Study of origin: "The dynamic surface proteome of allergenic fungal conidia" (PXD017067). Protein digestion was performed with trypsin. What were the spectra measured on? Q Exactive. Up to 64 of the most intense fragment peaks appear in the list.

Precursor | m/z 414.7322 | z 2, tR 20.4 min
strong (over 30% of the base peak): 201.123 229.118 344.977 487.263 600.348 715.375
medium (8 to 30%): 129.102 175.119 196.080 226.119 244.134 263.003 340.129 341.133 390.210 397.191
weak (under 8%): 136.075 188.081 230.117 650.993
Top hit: IDLPQSR [99%]
PTMs: none | Mass error: -0.3 ppm | Matched intensity: 66% | Source protein: Alpha-1,2-mannosidase, putative subfamily (AFUA_6G13760, Q4WLF0) | Position in protein: 183-189 | Peptide ends: one end was not made by the enzyme
Matched peaks: y4 487.263 | y5 600.348 | b2 229.118 | y6 715.375 | a2 201.123 | y4^2+ 244.134 | y1 175.119 | y3 390.210 | int PQ 226.119